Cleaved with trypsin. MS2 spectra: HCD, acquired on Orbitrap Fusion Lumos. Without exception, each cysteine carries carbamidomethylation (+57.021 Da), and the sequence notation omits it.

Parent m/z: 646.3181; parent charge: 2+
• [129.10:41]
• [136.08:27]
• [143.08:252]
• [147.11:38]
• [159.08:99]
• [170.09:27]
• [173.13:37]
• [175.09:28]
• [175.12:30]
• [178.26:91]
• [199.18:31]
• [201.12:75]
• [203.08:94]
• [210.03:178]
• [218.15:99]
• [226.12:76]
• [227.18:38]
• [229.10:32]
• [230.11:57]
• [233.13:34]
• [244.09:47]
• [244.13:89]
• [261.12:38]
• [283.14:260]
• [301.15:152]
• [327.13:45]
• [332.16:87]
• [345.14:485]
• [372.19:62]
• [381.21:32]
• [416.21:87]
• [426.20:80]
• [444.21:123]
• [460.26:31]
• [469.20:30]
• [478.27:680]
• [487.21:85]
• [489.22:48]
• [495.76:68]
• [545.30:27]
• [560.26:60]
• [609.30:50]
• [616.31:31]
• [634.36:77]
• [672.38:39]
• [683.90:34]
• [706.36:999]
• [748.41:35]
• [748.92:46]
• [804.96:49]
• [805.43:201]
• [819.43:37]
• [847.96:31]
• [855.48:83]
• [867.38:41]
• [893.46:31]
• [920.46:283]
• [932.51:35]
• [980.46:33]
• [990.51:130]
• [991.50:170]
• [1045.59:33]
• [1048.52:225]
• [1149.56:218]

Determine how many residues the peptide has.
The peptide is 12 residues long.

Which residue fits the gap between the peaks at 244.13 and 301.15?
The gap amounts to 57.02; the matching residue is glycine (G) at residue mass 57.02.

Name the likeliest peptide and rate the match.
[Carbamyl]-VTGADVPMPYAK
Confidence in the match: 0.90

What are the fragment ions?
- 129.10: y1-H2O
- 136.08: imm Y
- 143.08: b1
- 147.11: y1
- 159.08: internal TG
- 201.12: y2-NH3
- 218.15: y2
- 226.12: b2-H2O
- 229.10: internal PM
- 230.11: internal TGA
- 233.13: internal PY-CO
- 244.09: internal GAD
- 244.13: b2
- 261.12: internal PY
- 283.14: b3-H2O
- 301.15: b3
- 332.16: internal PYA
- 345.14: internal TGAD
- 372.19: b4
- 381.21: y3
- 460.26: y4-H2O
- 469.20: b5-H2O
- 478.27: y4
- 487.21: b5
- 489.22: internal PMPY
- 560.26: internal PMPYA
- 609.30: y5
- 706.36: y6
- 805.43: y7
- 920.46: y8
- 991.50: y9
- 1048.52: y10
- 1149.56: y11